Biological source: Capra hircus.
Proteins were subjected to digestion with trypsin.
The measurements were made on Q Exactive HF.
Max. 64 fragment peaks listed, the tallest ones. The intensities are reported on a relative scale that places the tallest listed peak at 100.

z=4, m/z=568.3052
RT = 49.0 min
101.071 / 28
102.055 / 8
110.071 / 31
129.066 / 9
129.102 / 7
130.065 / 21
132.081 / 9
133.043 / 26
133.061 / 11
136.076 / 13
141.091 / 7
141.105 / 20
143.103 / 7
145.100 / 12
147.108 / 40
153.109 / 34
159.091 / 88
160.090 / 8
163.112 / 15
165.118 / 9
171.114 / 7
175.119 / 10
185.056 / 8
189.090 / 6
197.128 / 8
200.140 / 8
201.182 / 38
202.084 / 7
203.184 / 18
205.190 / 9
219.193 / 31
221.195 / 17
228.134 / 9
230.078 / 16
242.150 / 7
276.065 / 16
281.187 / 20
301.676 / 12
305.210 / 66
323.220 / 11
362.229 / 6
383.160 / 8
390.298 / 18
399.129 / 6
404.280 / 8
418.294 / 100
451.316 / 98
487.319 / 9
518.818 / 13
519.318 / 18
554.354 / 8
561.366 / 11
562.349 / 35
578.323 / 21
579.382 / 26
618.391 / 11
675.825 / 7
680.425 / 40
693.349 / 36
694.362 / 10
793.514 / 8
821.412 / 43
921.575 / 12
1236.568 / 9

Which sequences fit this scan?
1) [+304.2054]-IC[+57.0215]DQWDNLGALTQK[+304.2054] - 99%

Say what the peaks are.
imm Q (101.071), int. GA (129.066), imm C(cam) (133.043), imm W (159.091), int. LG (171.114), int. NL-CO (200.140), int. DN-CO (202.084), int. NL (228.134), int. DN (230.078), int. LGA (242.150), int. C[+57.0215]D (276.065), intact tag (305.210), a1+ (390.298), b1+ (418.294), y1+ (451.316), y2-H2O+ (561.366), y2-NH3+ (562.349), b2+ (578.323), y2+ (579.382), y3+ (680.425), b3+ (693.349), y4+ (793.514), b4+ (821.412), y6+ (921.575), b7+ (1236.568)